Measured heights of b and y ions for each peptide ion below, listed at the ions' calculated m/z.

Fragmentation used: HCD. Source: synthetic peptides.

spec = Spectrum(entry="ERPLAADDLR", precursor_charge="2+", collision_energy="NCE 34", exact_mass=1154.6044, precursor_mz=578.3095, mz_values=[288.203,868.416,870.468,286.151,175.119,513.788,753.389,403.230,660.331,435.738,589.294,773.415,981.500,567.325,638.362], intensity_values=[999,609,290,160,150,120,110,90,60,30,30,30,30,20,10], ion=["y2","b8","y8","b2","y1","y9²⁺","b7","y3","y6","y8²⁺","y5","y7","b9","b5","b6"])

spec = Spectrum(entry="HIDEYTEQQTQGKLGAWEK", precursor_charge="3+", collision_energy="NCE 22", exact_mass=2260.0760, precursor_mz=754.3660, mz_values=[1005.974,251.150,1062.516,147.113,590.293,703.377,759.331,888.494,888.373,658.283,1117.600,276.155,366.177,802.407,1016.432,462.235,559.304,687.362,883.939,948.460,1144.491,495.220,623.273,836.402,900.432,1016.552,1057.993,572.749,751.884,993.471,444.690,444.751,533.272,864.913], intensity_values=[999,682,254,143,143,143,143,143,127,111,111,95,95,95,95,79,79,79,79,79,79,63,63,63,63,63,63,48,48,48,32,32,32,32], ion=["y17²⁺","b2","y18²⁺","y1","y5","y6","b6","y8","b7","b5","y10","y2","b3","y14²⁺","b8","y3","y10²⁺","y12²⁺","y15²⁺","y16²⁺","b9","b4","b10²⁺","b14²⁺","b16²⁺","y9","b18²⁺","b9²⁺","y13²⁺","b17²⁺","b7²⁺","y8²⁺","y4","b15²⁺"])

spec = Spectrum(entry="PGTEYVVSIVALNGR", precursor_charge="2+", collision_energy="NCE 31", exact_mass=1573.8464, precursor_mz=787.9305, mz_values=[928.557,829.489,1027.626,385.172,1190.689,548.235,629.373,647.304,742.457,530.305,256.129,232.140,746.372,459.267,155.081,175.119,346.183,1319.732,833.404,946.488,1045.556,1477.801], intensity_values=[999,949,539,460,420,290,290,260,230,210,200,170,130,100,90,80,80,80,30,20,20,10], ion=["y9","y8","y10","b4","y11","b5","y6","b6","y7","y5","b3","y2","b7","y4","b2","y1","y3","y12","b8","b9","b10","y14"])

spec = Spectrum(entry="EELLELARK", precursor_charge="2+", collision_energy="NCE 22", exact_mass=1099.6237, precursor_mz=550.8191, mz_values=[616.378,421.777,729.462,259.092,487.335,372.177,842.546,486.298,374.251,485.261,954.525,147.113,614.303,365.235,303.214,477.766,727.387], intensity_values=[999,869,719,589,549,539,490,290,260,200,200,150,130,110,100,80,70], ion=["y5","y7²⁺","y6","b2","y4","b3","y7","y8²⁺","y3","b4","b8","y1","b5","y6²⁺","y2","b8²⁺","b6"])

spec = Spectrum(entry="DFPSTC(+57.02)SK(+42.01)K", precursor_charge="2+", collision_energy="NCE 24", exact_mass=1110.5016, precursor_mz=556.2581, mz_values=[425.210,849.413,263.103,752.361,665.329,498.745,564.281], intensity_values=[999,230,60,60,30,10,10], ion=["y7²⁺","y7","b2","y6","y5","y8²⁺","y4"])

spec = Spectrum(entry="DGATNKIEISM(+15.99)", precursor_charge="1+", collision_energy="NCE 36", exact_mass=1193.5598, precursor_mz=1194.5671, mz_values=[700.362,829.405,587.278,942.489,459.183,244.093,345.140,736.391,253.085,173.056,1029.521,850.434,1079.540,166.053,608.296], intensity_values=[999,809,320,310,210,200,190,100,90,80,60,40,30,20,20], ion=["b7","b8","b6","b9","b5","b3","b4","y6","y2","b2","b10","y7","y10","y1","y5"])

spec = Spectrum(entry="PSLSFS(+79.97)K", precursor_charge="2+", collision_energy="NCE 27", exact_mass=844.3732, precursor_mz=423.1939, mz_values=[185.092,147.113,748.328,385.208,298.176,548.212], intensity_values=[999,699,220,190,180,70], ion=["b2","y1","y6","b4","b3","y4"])

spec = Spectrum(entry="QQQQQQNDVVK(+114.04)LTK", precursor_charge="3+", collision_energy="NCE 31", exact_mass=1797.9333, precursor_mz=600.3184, mz_values=[702.451,603.382,257.124,801.519,916.546,1030.589,361.245,248.160,147.113,385.183,513.242,641.300,998.429,351.729,1158.648,579.828], intensity_values=[999,609,430,400,400,330,290,240,230,200,170,110,70,60,60,40], ion=["y5","y4","b2","y6","y7","y8","y3","y2","y1","b3","b4","b5","b8","y5²⁺","y9","y9²⁺"])